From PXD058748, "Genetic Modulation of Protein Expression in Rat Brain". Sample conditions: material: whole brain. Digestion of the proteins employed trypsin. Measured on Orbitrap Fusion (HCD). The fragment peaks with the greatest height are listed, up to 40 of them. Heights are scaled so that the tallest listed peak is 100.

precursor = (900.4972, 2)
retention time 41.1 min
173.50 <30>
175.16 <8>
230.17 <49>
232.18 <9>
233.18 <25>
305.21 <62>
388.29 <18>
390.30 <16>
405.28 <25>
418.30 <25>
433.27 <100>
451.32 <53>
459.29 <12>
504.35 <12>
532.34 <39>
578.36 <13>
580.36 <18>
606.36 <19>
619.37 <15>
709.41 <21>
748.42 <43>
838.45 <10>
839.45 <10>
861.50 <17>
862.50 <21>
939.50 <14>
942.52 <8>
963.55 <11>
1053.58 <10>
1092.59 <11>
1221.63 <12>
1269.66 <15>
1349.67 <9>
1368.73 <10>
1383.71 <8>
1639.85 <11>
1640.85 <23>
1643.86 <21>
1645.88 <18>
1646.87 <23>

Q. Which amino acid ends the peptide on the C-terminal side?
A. Lysine (K).

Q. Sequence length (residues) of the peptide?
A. Peptide length = 10 residues.

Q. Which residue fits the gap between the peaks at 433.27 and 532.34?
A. For a gap of 99.07, the match is valine (V), with residue mass 99.07.

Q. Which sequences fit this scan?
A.
  [TMTpro]-QVSELTEEEK[TMTpro], probability 99%

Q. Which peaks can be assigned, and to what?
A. b1 433.27, tag ion 305.21, y1 451.32, b4 748.42, b2 532.34, a1 405.28, y3 709.41, y2 580.36, b5 861.50, b3 619.37, y5 939.50, a2 504.35, y4 isotope 839.45, y4 838.45, b9 1349.67